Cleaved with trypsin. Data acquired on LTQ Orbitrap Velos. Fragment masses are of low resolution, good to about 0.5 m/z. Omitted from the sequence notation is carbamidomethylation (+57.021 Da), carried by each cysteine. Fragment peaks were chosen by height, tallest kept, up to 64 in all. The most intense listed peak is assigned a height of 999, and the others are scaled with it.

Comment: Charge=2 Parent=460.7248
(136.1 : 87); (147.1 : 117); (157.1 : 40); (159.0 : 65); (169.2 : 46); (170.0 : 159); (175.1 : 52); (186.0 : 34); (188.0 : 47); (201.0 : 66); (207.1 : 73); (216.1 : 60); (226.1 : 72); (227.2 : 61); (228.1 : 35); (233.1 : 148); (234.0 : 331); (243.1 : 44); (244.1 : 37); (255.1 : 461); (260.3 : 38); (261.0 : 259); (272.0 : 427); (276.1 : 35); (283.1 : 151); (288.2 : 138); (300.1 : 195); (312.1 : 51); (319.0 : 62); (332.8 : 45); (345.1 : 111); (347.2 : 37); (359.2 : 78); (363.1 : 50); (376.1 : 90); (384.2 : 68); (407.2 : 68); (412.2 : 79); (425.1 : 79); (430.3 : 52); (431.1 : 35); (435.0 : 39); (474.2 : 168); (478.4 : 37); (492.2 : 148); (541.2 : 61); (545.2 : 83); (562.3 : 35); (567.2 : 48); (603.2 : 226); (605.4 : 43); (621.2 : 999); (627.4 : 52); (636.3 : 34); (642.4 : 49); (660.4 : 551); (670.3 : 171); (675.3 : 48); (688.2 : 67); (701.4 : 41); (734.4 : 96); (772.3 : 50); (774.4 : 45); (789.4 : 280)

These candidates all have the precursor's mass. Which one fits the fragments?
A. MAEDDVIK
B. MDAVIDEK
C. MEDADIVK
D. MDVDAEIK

Candidate C. Matched b and y ion counts: 7 for A, 5 for B, 11 for C and 5 for D.

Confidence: 0.99
Assignments: y1 at 147.1 | y3 at 359.2 | y4 at 474.2 | y5 at 545.2 | y6 at 660.4 | y7 at 789.4 | b2 at 261.0 | b3 at 376.1 | b6 at 675.3 | b7 at 774.4 | y6-H2O at 642.4 | y7-NH3 at 772.3 | b2-H2O at 243.1 | a2 at 233.1